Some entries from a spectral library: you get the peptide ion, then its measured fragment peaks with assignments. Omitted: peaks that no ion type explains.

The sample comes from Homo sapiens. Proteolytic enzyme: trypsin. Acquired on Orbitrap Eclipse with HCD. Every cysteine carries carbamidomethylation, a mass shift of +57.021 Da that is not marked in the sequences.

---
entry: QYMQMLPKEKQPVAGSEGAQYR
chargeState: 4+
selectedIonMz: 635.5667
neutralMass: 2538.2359
Mz: [136.075, 169.133, 175.118, 197.128, 260.106, 264.134, 274.117, 292.130, 338.182, 391.146, 406.144, 423.167, 466.240, 533.217, 534.204, 537.277, 567.785, 582.307, 594.300, 611.349, 622.809, 630.320, 631.065, 631.319, 631.810, 664.258, 694.350, 723.341, 777.342, 804.391, 810.374, 867.395, 872.952, 929.499, 938.431, 1037.498, 1134.553]
rel_int: [11, 16, 8, 10, 22, 12, 6, 8, 15, 10, 15, 8, 19, 19, 27, 15, 12, 7, 92, 13, 7, 9, 14, 14, 6, 24, 9, 25, 23, 7, 18, 71, 28, 5, 100, 5, 24]
ion: ["Y immonium", "PV-CO internal", "y1", "PV internal", "MQ internal", "a2", "b2-H2O", "b2", "y2", "MQM internal", "b3-NH3", "b3", "y3", "b4-H2O", "b4-NH3", "y4", "y11(2+)", "y16(3+)", "y5", "PKEKQ internal", "y12-H2O(2+)", "b10-H2O(2+)", "precursor-H2O(4+)", "precursor-H2O(4+)+i", "y12(2+)", "b5-H2O", "b11-H2O(2+)", "y6", "b6-H2O", "y21(3+)", "y7", "y8", "y16(2+)", "y17(2+)", "y9", "y10", "y11"]
Estimated confidence: secure

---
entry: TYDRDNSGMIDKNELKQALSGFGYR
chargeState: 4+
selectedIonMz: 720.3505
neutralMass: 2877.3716
Mz: [120.081, 136.075, 175.119, 237.124, 395.204, 441.281, 455.192, 490.749, 491.243, 537.630, 542.271, 599.296, 620.348, 670.328, 686.328, 694.000, 715.835, 716.095, 765.321, 799.414, 805.933, 820.358, 863.446, 870.447, 876.896, 909.376, 919.999, 940.943, 998.508, 1040.410, 1153.509, 1268.531]
rel_int: [12, 22, 8, 16, 9, 10, 7, 14, 7, 12, 11, 39, 8, 15, 100, 20, 13, 30, 11, 59, 11, 27, 31, 62, 27, 38, 15, 18, 29, 41, 18, 26]
ion: ["F immonium", "Y immonium", "y1", "a2", "y3", "LKQA internal", "b8(2+)", "y9-H2O(2+)", "y9-NH3(2+)", "y14(3+)", "y4", "y5", "y11(2+)", "b17(3+)", "y6", "b18(3+)", "precursor-H2O(4+)", "precursor-NH3(4+)", "b6", "y7", "y14(2+)", "b14(2+)", "y15(2+)", "y8", "b15(2+)", "b8", "y16(2+)", "b16(2+)", "y9", "b9", "b10", "b11"]
Estimated confidence: secure

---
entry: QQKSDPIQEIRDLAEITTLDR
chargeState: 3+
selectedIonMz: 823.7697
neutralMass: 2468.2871
Mz: [175.119, 239.114, 240.098, 257.125, 331.162, 367.209, 455.226, 569.269, 570.255, 605.326, 651.855, 708.397, 711.357, 718.410, 738.399, 772.919, 803.422, 817.767, 818.099, 836.947, 847.451, 867.443, 893.493, 918.487, 933.505, 942.016, 991.024, 999.528, 1031.571, 1034.538, 1036.511, 1043.043, 1098.585, 1107.092, 1139.089, 1146.600]
rel_int: [7, 6, 3, 2, 1, 2, 2, 9, 11, 2, 1, 8, 2, 3, 4, 2, 1, 57, 100, 5, 2, 1, 1, 3, 3, 69, 1, 9, 2, 1, 1, 25, 1, 19, 2, 2]
ion: ["y1", "b2-H2O", "b2-NH3", "b2", "KSD internal", "b3-H2O", "b4-NH3", "b5-H2O", "b5-NH3", "y5", "y11(2+)", "y12(2+)", "b12-NH3(2+)", "y6", "y19(3+)", "y13(2+)", "b14-NH3(2+)", "precursor-H2O(3+)", "precursor-NH3(3+)", "y14(2+)", "y7", "b15-H2O(2+)", "y15(2+)", "y8", "y16-NH3(2+)", "y16(2+)", "y17-NH3(2+)", "y17(2+)", "y9", "y18-NH3(2+)", "b9-H2O", "y18(2+)", "y19-NH3(2+)", "y19(2+)", "b20-H2O(2+)", "y10"]
Estimated confidence: secure

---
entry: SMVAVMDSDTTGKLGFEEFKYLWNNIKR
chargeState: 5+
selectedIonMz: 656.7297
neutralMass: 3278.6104
Mz: [120.080, 136.075, 143.117, 171.112, 175.118, 191.084, 219.079, 247.074, 318.148, 389.184, 419.142, 553.809, 644.379, 691.385, 691.890, 748.400, 755.915, 782.086, 820.425, 830.463, 849.428, 887.781, 922.478, 931.461, 943.543, 964.479, 979.023, 1071.573, 1072.082, 1106.608, 1122.087, 1234.715, 1273.653]
rel_int: [33, 42, 55, 53, 18, 90, 100, 19, 37, 22, 9, 9, 18, 11, 11, 17, 15, 34, 18, 35, 38, 97, 31, 95, 25, 21, 24, 19, 32, 39, 10, 9, 9]
ion: ["F immonium", "Y immonium", "VA-CO internal", "VA internal", "y1", "a2", "b2", "MD internal", "b3", "b4", "DSDT internal", "y8(2+)", "y5", "y10(2+)", "y10(2+)+i", "y18(3+)", "y11(2+)", "y19(3+)", "y12(2+)", "y6", "y21(3+)", "y22(3+)", "y14(2+)", "y23(3+)", "y7", "y24(3+)", "y15(2+)", "y17(2+)", "y17(2+)+i", "y8", "y18(2+)", "y9", "y21(2+)"]
Estimated confidence: secure